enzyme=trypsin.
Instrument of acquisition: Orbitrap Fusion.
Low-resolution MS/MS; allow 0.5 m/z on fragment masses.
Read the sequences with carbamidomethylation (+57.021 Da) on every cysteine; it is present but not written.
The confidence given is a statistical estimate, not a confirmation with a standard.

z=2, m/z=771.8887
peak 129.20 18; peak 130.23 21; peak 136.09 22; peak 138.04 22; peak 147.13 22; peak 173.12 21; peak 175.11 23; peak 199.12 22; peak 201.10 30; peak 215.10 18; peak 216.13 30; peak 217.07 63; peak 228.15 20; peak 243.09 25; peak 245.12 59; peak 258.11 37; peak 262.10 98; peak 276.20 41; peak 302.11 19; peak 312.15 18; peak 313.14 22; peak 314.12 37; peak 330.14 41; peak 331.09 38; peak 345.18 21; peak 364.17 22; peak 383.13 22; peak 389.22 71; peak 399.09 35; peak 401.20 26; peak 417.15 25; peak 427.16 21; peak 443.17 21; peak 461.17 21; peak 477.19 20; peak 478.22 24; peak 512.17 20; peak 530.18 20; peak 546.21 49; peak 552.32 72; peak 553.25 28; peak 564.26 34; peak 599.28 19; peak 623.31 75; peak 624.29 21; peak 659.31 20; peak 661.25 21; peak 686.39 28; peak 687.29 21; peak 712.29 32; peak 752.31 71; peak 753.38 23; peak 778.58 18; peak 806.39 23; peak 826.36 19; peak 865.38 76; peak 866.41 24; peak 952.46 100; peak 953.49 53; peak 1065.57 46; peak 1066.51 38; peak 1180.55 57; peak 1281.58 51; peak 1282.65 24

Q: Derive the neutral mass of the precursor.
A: By the relation M = (m/z − 1.00728) × 2, M is 1541.763 Da.

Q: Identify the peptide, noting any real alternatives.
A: {"FNTDLSIEAYLEK": "very strong, 99%"}

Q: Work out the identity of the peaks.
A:
ion	m/z
y1 +K	147.13
y2 +E	276.20
y3 +L	389.22
y4 +Y	552.32
y5 +A	623.31
y6 +E	752.31
y7 +I	865.38
y8 +S	952.46
y8++	477.19
y9 +L	1065.57
y10 +D	1180.55
y11 +T	1281.58
b2 +FN	262.10
b4 +TD	478.22
b2-NH3	245.12
b3-H2O	345.18
b4-NH3	461.17
b6-NH3	661.25
immonium Y	136.09
y4 iso1	553.25
y5 iso1	624.29
y6 iso1	753.38
y7 iso1	866.41
y8 iso1	953.49
y9 iso1	1066.51
y11 iso1	1282.65

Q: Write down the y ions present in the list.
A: y1, y2, y3, y4, y5, y6, y7, y8, y9, y10 and y11.

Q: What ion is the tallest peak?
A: Identity of m/z 952.46: y8 - the last 8 residues (SIEAYLEK), charge 1+.